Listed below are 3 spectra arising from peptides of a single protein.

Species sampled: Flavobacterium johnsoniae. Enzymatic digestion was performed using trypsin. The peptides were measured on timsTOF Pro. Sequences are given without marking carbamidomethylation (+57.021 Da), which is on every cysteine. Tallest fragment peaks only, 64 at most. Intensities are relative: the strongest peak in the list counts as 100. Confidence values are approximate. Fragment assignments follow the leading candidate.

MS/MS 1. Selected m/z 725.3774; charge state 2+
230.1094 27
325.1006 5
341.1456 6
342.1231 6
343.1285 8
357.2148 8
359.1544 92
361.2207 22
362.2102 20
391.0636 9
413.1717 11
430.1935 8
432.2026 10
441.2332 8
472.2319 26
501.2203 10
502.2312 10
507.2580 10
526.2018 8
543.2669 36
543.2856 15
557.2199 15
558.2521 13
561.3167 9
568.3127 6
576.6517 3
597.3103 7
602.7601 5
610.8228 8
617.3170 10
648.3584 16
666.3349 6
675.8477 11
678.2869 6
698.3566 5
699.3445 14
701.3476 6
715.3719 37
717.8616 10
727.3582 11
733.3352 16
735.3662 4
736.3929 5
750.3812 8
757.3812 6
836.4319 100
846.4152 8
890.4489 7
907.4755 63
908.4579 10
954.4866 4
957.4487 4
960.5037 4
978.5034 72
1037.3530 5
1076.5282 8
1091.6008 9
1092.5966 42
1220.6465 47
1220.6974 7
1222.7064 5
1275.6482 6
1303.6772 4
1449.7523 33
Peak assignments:
m/z 561.3167: y5
m/z 648.3584: y6 +S
m/z 836.4319: y8 +TS
m/z 907.4755: y9 +A
m/z 978.5034: y10 +A
m/z 1091.6008: y11 +I
m/z 1220.6465: y12 +E
m/z 610.8228: y12++
m/z 230.1094: b2 +TQ
m/z 359.1544: b3 +E
m/z 472.2319: b4 +I
m/z 543.2856: b5 +A
m/z 715.3719: b7 +AT
m/z 890.4489: y9-NH3
m/z 960.5037: y10-H2O
m/z 666.3349: y13-NH3++
m/z 341.1456: b3-H2O
m/z 342.1231: b3-NH3
m/z 1449.7523: precursor
m/z 357.2148: int(IAAT)
First choice: TQEIAATSSTVN[Deamidated]VK
Confidence in the match: highly likely

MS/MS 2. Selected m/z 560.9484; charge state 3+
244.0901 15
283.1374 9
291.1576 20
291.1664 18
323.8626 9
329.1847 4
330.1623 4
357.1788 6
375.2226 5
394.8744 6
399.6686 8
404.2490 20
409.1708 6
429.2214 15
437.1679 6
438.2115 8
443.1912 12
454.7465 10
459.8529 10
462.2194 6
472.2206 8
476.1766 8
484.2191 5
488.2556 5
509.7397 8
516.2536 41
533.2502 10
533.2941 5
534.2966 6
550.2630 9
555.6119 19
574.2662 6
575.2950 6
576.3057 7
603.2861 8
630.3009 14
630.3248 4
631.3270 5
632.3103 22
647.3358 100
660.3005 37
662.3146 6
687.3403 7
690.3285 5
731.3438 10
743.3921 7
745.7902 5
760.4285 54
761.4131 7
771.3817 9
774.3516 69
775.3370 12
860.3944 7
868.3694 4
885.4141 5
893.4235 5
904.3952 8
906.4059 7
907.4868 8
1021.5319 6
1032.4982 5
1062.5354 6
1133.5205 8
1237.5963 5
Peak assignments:
m/z 291.1664: y3 +SGK
m/z 404.2490: y4 +L
m/z 533.2941: y5 +E
m/z 647.3358: y6 +N
m/z 760.4285: y7 +L
m/z 907.4868: y8 +F
m/z 1021.5319: y9 +N
m/z 429.2214: b4
m/z 516.2536: b5 +S
m/z 603.2861: b6 +S
m/z 660.3005: b7 +G
m/z 774.3516: b8 +N
m/z 743.3921: y7-NH3
m/z 904.3952: b9-NH3
m/z 488.2556: a5
m/z 632.3103: a7
m/z 357.1788: int(LNE)
First choice: RNGTSSGNFLNELSGK
Confidence in the match: almost certain

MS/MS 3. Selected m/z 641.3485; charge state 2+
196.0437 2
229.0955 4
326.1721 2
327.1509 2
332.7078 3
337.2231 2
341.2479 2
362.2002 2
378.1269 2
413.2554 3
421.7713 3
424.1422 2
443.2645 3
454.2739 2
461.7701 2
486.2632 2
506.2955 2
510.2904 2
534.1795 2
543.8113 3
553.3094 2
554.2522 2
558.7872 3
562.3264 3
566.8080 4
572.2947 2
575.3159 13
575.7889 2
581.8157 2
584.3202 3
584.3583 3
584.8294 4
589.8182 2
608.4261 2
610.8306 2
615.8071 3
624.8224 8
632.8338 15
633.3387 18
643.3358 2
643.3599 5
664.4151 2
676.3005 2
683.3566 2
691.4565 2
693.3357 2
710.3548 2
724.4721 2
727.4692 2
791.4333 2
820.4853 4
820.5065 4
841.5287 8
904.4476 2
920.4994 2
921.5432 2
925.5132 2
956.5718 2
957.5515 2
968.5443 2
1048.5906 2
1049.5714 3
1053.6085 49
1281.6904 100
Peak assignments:
m/z 362.2002: y3 +KTN
m/z 841.5287: y7
m/z 1053.6085: y9 +PD
m/z 584.3202: y10++ +N
m/z 229.0955: b2 +NN
m/z 554.2522: b5 +PDL
m/z 710.3548: b6 +R
m/z 920.4994: b8 +PI
m/z 1048.5906: b9 +K
m/z 575.3159: b10++ +T
m/z 424.1422: b4-NH3
m/z 693.3357: b6-NH3
m/z 566.8080: b10-NH3++
m/z 632.8338: precursor-NH3++
m/z 1281.6904: precursor
m/z 326.1721: int(PDL)
m/z 633.3387: precursor-NH3++ M+1
First choice: NNPDLRPIKTN
Confidence in the match: almost certain

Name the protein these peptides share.
SusC-like TonB-dependent receptor (Fjoh_0403, A5FMY7).

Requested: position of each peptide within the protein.
TQEIAATSSTVNVK (80-93), RNGTSSGNFLNELSGK (132-147), NNPDLRPIKTN (733-743).

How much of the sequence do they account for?
41 out of 1083 residues (4%).